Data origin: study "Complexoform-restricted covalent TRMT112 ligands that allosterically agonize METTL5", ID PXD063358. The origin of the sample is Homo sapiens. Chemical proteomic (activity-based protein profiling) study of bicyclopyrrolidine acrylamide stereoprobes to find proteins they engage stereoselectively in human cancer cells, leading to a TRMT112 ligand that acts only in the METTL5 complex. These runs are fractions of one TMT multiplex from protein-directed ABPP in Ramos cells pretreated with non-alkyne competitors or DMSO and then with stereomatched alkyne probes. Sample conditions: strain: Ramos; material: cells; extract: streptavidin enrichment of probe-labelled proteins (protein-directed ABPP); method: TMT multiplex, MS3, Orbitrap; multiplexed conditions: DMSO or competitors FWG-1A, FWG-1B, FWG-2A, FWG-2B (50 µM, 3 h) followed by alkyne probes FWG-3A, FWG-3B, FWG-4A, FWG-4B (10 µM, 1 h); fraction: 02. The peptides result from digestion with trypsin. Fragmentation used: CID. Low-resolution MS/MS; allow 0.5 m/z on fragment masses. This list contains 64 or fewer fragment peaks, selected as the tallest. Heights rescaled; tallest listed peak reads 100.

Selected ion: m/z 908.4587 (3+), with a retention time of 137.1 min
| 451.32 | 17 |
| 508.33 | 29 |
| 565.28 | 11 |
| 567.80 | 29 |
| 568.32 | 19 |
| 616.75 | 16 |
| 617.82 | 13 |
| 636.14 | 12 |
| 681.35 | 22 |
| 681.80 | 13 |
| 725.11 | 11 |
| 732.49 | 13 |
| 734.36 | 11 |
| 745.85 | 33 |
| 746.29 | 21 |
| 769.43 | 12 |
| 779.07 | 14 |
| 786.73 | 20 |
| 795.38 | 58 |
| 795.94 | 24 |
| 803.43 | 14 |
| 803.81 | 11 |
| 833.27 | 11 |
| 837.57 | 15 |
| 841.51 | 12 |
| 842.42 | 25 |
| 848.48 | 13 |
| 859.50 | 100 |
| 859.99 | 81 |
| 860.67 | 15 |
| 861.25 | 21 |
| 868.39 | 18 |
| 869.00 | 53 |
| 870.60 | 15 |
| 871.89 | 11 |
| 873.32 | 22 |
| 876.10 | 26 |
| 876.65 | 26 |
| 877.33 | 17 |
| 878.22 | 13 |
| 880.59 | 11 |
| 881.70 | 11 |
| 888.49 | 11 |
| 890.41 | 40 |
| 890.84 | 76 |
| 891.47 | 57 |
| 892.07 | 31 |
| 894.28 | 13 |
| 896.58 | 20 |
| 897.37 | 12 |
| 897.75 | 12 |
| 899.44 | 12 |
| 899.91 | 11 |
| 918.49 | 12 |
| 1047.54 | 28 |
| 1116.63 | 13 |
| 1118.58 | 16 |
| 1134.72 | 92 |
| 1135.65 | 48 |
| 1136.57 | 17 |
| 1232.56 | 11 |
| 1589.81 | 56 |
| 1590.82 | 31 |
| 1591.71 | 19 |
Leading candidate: [TMTpro]-GQEADLEAGGEEVPEANGSAGK[TMTpro], 90%
Modified residues: a TMTpro tag on the N-terminus and a TMTpro tag on K22 | Elemental formula: C101[13C]14H185N27[15N]4O44 | Calculated mass: 2722.3543 Da | Intensity explained: 37% | Cleavages seen: 10 of 21 | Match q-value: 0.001 | Neutral mass: 2722.354 Da | Residues the ladder does not order: G1-L6, P14-A16, N17-A20
Assignments: 451.32 -> y1 | 508.33 -> y2 | 567.80 -> y9++ | 681.35 -> b11++ | 745.85 -> b12++ | 795.38 -> b13++ | 803.43 -> y14++ | 837.57 -> y6 | 891.47 -> y7-NH3 | 899.44 -> b15-H2O++ | 918.49 -> b6 | 1047.54 -> b7 | 1116.63 -> y9-H2O | 1118.58 -> b8 | 1134.72 -> y9 | 1135.65 -> y9 M+1 | 1232.56 -> b10 | 1589.81 -> b13 | 1590.82 -> b13 M+1